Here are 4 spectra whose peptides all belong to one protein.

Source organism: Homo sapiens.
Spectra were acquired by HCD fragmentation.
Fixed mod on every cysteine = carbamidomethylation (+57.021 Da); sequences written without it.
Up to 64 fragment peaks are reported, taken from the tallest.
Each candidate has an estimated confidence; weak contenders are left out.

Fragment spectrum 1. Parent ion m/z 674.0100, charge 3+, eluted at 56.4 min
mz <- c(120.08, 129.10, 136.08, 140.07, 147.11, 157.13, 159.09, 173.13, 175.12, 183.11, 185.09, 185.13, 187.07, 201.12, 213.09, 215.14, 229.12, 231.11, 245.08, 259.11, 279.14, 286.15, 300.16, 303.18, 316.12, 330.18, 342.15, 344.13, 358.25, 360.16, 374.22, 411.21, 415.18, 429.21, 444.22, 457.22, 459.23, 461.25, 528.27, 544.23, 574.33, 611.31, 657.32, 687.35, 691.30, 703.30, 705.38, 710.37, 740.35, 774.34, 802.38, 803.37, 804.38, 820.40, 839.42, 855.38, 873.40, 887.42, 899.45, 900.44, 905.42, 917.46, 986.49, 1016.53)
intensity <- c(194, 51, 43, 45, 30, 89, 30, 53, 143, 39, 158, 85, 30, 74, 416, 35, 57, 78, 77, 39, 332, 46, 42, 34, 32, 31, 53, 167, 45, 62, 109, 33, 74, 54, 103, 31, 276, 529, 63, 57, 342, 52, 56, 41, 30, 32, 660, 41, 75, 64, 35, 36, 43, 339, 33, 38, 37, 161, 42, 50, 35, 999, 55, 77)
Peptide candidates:
* IADEVEFTVVPDMLSAQR	99%
Fragment ions: y8 at 917.46; y6 at 705.38; y4 at 461.25; int. PD at 213.09; y5 at 574.33; y7 at 820.40; y8^2 at 459.23; immonium F at 120.08; int. PDM at 344.13; b8-H2O at 887.42; int. PD-CO at 185.09; y1 at 175.12; y3 at 374.22; a2 at 157.13; b2 at 185.13; int. DE at 245.08; y9 at 1016.53; int. TV at 201.12; int. ADEV at 415.18; b5 at 528.27; int. EV at 229.12; b6 at 657.32; b9-H2O at 986.49; int. TV-CO at 173.13; y8-NH3 at 900.44; y2-NH3 at 286.15; b7 at 804.38; b3 at 300.16; y8-H2O at 899.45; int. TV-H2O at 183.11; y7-NH3 at 803.37; b8 at 905.42; y2 at 303.18; int. ADE at 316.12; int. PDML at 457.22; int. AD at 187.07

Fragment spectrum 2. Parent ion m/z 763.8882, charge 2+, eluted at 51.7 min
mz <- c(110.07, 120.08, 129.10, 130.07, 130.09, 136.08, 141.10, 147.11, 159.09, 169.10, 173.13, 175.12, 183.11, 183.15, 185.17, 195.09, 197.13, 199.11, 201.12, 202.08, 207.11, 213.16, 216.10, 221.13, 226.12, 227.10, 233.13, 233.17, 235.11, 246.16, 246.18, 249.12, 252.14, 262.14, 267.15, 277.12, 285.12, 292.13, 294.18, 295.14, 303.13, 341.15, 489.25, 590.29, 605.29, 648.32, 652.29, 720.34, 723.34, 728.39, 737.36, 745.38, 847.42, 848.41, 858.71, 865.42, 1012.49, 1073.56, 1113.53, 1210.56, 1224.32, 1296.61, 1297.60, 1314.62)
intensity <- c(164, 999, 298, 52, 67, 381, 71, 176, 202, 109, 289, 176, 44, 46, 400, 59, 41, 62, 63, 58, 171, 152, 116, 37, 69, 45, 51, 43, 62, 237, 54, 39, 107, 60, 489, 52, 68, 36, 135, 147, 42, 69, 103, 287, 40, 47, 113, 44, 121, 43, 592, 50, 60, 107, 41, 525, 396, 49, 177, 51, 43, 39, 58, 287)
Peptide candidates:
* VLSNTFQFTNEAR	99%
Fragment ions: immonium F at 120.08; y6 at 737.36; y7 at 865.42; a2 at 185.17; y8 at 1012.49; int. LS-CO at 173.13; y5 at 590.29; y11 at 1314.62; y2 at 246.16; y9 at 1113.53; y1 at 175.12; b2 at 213.16; int. NT at 216.10; y4 at 489.25; int. SNT-H2O at 285.12; int. LS at 201.12; y7-H2O at 847.42; int. SN at 202.08; y10-NH3 at 1210.56; int. LS-H2O at 183.11; y6-NH3 at 720.34; int. SNT at 303.13; y10-H2O^2 at 605.29; y11-H2O at 1296.61

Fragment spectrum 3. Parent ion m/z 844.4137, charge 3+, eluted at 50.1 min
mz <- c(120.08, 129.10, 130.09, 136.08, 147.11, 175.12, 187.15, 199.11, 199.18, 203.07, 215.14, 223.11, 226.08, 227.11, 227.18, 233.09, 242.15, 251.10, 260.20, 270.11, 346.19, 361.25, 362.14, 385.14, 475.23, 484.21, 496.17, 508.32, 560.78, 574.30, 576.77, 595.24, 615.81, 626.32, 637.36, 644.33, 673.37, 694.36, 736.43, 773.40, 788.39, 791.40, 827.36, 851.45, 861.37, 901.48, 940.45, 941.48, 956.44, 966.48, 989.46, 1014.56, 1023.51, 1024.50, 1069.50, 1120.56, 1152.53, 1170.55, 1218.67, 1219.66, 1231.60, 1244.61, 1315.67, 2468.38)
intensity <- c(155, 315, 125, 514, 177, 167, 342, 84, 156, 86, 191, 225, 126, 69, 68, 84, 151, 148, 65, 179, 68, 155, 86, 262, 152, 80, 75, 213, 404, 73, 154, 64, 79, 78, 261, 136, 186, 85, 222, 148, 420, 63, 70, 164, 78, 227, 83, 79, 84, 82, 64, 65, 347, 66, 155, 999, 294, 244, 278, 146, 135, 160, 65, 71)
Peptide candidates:
* YSEFKGDLETLQPGDDVEFTIK	99%
Fragment ions: y10 at 1120.56; immonium Y at 136.08; y10^2 at 560.78; y9 at 1023.51; int. TL-CO at 187.15; y1-H2O at 129.10; b10-H2O at 1152.53; int. PGDD at 385.14; y5 at 637.36; b10 at 1170.55; a2 at 223.11; y6 at 736.43; y4 at 508.32; int. TL at 215.14; int. PGD at 270.11; y1 at 147.11; y7 at 851.45; y3 at 361.25; b9 at 1069.50; immonium F at 120.08; b10-H2O^2 at 576.77; y8-NH3^2 at 475.23; int. LQ at 242.15; b2 at 251.10; y11-NH3 at 1231.60; y1-NH3 at 130.09; b3-H2O at 362.14; b2-H2O at 233.09; b8 at 940.45; y8 at 966.48; int. PGDDV at 484.21; y11-H2O^2 at 615.81; b7 at 827.36; y2 at 260.20

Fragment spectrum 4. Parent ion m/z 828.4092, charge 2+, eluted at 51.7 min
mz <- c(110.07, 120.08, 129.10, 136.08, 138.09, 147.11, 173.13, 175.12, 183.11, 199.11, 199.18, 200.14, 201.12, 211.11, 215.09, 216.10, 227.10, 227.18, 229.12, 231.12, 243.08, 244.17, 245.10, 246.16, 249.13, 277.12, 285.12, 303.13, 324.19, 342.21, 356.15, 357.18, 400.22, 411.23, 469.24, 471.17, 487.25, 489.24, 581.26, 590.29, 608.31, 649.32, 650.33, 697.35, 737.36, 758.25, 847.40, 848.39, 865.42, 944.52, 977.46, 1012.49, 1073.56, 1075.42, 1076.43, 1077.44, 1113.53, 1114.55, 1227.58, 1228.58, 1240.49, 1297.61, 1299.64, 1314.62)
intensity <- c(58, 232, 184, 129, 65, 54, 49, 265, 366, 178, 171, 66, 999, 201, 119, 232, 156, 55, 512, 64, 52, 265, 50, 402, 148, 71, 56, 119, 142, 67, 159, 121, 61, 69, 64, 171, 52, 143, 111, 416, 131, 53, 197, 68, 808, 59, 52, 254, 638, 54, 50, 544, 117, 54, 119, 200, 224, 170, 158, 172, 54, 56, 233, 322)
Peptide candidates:
* EVLSNTFQFTNEAR	99%
Fragment ions: a2 at 201.12; y6 at 737.36; y7 at 865.42; y8 at 1012.49; b2 at 229.12; y5 at 590.29; y2 at 246.16; y11 at 1314.62; y1 at 175.12; y7-NH3 at 848.39; int. NT at 216.10; immonium F at 120.08; b2-H2O at 211.11; y10 M+1 at 1228.58; y10 at 1227.58; int. TF at 249.13; y4 at 489.24; b3-H2O at 324.19; int. SNT at 303.13; b4-H2O at 411.23; b3 at 342.21; int. TF-H2O at 231.12; int. SNT-H2O at 285.12; y7-H2O at 847.40

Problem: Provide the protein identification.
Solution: Cold shock domain-containing protein E1 (CSDE1, O75534).

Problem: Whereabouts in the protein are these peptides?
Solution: YSEFKGDLETLQPGDDVEFTIK (213-234), EVLSNTFQFTNEAR (335-348), VLSNTFQFTNEAR (336-348), IADEVEFTVVPDMLSAQR (387-404).

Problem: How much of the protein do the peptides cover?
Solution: 7%, that is 54 of 798 residues.